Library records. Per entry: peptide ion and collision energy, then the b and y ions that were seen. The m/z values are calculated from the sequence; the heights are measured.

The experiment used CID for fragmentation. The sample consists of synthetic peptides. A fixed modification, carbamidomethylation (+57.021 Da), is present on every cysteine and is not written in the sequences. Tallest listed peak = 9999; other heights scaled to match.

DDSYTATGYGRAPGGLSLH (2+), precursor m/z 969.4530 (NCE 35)
318.093=100 b3
356.193=700 y3
454.259=200 y9²⁺
469.277=200 y4
481.157=100 b4
526.298=500 y5
564.301=400 y11²⁺
582.204=300 b5
583.320=500 y6
592.812=300 y12²⁺
643.336=700 y13²⁺
653.241=200 b6
678.297=200 b13²⁺
678.855=1000 y14²⁺
680.373=4899 y7
729.378=1600 y15²⁺
735.318=200 b15²⁺
751.410=1600 y8
754.289=300 b7
791.860=500 b16²⁺
810.910=600 y16²⁺
811.310=700 b8
835.376=300 b17²⁺
854.426=9999 y17²⁺
891.918=400 b18²⁺
907.511=1300 y9
911.940=4899 y18²⁺
964.532=100 y10
1127.596=1600 y11
1184.617=4599 y12
1187.496=2600 b11
1258.533=6000 b12
1285.665=3601 y13
1355.586=300 b13
1356.702=1800 y14
1412.608=500 b14
1457.750=1000 y15
1469.629=400 b15
1582.713=1800 b16
1669.745=900 b17
1782.829=5097 b18

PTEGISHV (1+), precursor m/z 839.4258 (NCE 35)
255.145=600 y2
328.150=200 b3
342.177=2700 y3
385.172=600 b4
455.261=300 y4
498.256=1000 b5
512.283=3100 y5
585.288=1500 b6
641.325=1800 y6
722.347=9999 b7
742.373=700 y7

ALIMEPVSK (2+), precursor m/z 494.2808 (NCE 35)
147.113=100 y1
185.128=3300 b2
234.145=300 y2
298.213=3100 b3
402.220=9901 y7²⁺
429.253=1400 b4
430.266=1899 y4
458.762=400 y8²⁺
558.296=1200 b5
559.309=3200 y5
690.349=9999 y6
754.417=400 b7
803.433=9901 y7
841.449=500 b8

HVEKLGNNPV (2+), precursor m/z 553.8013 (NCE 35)
215.139=3200 y2
237.135=2400 b2
329.182=300 y3
366.177=300 b3
371.216=100 y7²⁺
389.714=400 b7²⁺
435.738=200 y8²⁺
443.225=300 y4
446.735=500 b8²⁺
485.272=500 y9²⁺
495.262=9999 b9²⁺
500.246=600 y5
607.356=400 b5
613.330=600 y6
664.378=400 b6
741.425=800 y7
778.421=800 b7
870.468=7001 y8
892.464=2800 b8
969.536=1800 y9
989.516=900 b9

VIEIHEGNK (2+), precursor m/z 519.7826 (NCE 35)
213.160=2099 b2
292.643=200 y5²⁺
318.177=700 y3
342.202=1700 b3
349.185=100 y6²⁺
413.706=2500 y7²⁺
447.220=1300 y4
455.286=400 b4
470.248=3000 y8²⁺
584.279=3401 y5
592.345=900 b5
697.363=3501 y6
721.388=800 b6
778.409=100 b7
826.405=9999 y7
892.452=500 b8
939.489=300 y8